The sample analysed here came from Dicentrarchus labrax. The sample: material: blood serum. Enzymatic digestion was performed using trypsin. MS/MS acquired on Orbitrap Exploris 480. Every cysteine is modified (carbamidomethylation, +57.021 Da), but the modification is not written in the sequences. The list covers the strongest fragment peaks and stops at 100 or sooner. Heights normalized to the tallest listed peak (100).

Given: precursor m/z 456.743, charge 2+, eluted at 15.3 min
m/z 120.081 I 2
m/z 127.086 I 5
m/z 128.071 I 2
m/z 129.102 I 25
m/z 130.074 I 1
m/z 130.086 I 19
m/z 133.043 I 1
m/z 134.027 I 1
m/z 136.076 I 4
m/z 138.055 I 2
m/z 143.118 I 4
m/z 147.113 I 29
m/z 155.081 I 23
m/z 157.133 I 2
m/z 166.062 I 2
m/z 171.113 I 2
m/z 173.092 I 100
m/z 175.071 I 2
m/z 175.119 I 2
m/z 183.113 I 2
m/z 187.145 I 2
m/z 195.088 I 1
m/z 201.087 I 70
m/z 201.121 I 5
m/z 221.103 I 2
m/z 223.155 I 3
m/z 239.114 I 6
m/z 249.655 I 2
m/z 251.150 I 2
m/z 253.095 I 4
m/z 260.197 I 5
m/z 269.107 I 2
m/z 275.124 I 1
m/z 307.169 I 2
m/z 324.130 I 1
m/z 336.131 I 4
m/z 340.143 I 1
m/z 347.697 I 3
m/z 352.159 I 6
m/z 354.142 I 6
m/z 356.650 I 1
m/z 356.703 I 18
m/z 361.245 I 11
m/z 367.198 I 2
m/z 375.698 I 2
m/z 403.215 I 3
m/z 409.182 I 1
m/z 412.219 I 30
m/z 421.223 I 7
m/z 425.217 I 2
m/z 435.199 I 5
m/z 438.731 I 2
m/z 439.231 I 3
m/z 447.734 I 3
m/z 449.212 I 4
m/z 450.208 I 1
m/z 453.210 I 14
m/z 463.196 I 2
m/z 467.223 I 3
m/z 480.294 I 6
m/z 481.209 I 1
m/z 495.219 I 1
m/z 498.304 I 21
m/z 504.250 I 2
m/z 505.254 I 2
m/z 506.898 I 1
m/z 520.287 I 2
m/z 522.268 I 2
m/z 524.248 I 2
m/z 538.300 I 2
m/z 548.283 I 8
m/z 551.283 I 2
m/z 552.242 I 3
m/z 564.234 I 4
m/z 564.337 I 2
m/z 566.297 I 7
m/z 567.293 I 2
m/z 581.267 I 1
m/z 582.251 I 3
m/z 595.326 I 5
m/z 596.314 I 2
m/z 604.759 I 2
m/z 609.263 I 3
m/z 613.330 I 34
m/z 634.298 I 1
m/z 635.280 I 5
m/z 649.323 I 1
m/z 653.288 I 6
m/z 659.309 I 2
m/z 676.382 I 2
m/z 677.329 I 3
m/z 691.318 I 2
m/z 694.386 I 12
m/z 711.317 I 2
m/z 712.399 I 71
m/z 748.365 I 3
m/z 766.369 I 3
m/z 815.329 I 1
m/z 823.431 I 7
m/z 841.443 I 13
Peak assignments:
a2+ 173.092
y6+ 712.399
b2+ 201.087
y5+ 613.330
y7-H2O++ 412.219
y1+ 147.113
y1-H2O+ 129.102
y4+ 498.304
y1-NH3+ 130.086
y6++ 356.703
internal-VDHT 453.210
y7+ 841.443
y6-H2O+ 694.386
y3+ 361.245
y7++ 421.223
y7-H2O+ 823.431
b6+ 653.288
internal-HT 239.114
y4-H2O+ 480.294
internal-VDH 352.159
internal-DHT 354.142
y2+ 260.197
b6-H2O+ 635.280
internal-DH 253.095
internal-DHT-H2O 336.131
internal-DHTL 467.223
b7-H2O+ 748.365
b5+ 552.242
y6-H2O++ 347.697
b7+ 766.369
precursor-H2O++ 447.734
a5+ 524.248
y4++ 249.655
internal-HT-H2O 221.103
y5++ 307.169
What it could be: {"AEVDHTLK": "almost certain"}
Mods: none | Calculated monoisotopic mass: 911.4712 Da | Cleavages seen: 7 of 7 | Measured neutral mass: 911.471 Da